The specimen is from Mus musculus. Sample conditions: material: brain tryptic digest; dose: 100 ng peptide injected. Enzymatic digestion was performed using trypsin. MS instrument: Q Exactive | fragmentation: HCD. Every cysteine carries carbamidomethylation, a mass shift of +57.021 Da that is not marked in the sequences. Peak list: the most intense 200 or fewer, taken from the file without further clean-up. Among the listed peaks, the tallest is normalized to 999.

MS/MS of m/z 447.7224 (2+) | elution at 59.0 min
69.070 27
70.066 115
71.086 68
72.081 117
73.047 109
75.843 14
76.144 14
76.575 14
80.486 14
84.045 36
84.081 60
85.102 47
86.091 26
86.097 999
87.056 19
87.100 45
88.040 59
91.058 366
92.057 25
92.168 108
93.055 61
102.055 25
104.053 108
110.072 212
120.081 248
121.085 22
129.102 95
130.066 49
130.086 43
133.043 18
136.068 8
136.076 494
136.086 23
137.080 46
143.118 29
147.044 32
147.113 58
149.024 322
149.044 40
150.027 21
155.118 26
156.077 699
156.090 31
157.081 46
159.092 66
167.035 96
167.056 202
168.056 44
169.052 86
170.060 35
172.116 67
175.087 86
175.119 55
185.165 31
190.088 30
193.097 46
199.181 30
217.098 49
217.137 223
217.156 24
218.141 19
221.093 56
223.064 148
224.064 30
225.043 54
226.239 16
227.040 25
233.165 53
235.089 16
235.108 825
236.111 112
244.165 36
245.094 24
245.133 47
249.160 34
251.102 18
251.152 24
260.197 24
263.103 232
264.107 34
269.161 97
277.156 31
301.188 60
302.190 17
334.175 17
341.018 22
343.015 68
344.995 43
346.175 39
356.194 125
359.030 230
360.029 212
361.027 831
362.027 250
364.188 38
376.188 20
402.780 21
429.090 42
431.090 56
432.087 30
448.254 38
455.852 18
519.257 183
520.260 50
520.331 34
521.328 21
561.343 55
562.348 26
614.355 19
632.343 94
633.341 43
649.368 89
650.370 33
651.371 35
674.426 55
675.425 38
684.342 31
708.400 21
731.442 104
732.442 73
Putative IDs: {"DFIYSLH": "95%"}
PTMs: none; Monoisotopic mass: 893.4283 Da; Explained intensity: 43%; Cleavages seen: 5 of 6; From protein: Transmembrane protein 65 (Tmem65, Q4VAE3); Measured neutral mass: 893.430 Da; Termini: one end was not made by the enzyme; Residues the ladder does not order: D1-F2
Peak annotations: 156.077 = y1, 269.161 = y2, 356.194 = y3, 519.257 = y4, 632.343 = y5, 263.103 = b2, 376.188 = b3, 251.152 = y2-H2O, 245.094 = b2-H2O, 88.040 = a1, 235.108 = a2, 249.160 = internal IY-CO, 251.102 = internal YS, 277.156 = internal IY, 346.175 = internal IYS-H2O, 364.188 = internal IYS, 86.097 = imm(L/I), 110.072 = imm(H), 120.081 = imm(F), 136.076 = imm(Y), 87.100 = imm(L/I) M+1, 121.085 = imm(F) M+1, 137.080 = imm(Y) M+1, 157.081 = y1 M+1, 236.111 = a2 M+1, 264.107 = b2 M+1, 520.260 = y4 M+1, 633.341 = y5 M+1